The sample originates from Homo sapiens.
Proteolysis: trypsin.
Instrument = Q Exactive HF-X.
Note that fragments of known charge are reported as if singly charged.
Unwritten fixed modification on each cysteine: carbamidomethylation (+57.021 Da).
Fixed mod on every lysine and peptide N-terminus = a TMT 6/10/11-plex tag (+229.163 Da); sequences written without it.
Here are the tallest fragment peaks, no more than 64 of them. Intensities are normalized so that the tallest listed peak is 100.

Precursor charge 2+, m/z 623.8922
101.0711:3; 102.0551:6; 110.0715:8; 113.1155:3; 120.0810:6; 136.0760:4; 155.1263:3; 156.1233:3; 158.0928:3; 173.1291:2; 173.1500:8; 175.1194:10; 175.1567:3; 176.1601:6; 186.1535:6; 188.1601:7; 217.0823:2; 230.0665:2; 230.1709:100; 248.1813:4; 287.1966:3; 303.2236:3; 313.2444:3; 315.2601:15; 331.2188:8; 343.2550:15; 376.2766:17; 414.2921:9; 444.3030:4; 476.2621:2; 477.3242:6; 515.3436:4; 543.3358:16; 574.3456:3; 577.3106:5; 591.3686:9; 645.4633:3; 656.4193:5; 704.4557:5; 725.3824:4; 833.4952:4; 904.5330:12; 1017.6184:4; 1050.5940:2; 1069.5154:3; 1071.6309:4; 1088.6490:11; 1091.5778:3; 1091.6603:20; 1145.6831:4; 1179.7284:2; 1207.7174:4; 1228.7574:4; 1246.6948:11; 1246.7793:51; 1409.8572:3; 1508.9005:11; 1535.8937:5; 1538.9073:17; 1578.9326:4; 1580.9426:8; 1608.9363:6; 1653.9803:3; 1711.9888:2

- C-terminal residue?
  Lysine [K].

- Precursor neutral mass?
  M = (m/z − 1.00728) × 2 = 1245.770 Da.

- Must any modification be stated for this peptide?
  Nope.

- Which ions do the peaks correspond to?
  102.0551 = immonium E, 230.1709 = intact tag, 315.2601 = a1, 343.2550 = b1, 376.2766 = y1, 414.2921 = b2, 477.3242 = y2, 515.3436 = a3, 543.3358 = b3, 574.3456 = y3-NH3, 591.3686 = y3, 656.4193 = b4, 704.4557 = y4, 833.4952 = y5, 904.5330 = y6, 1246.7793 = prec

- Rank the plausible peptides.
  IAELNTK (99%)

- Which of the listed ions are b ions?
  b1, b2, b3 and b4.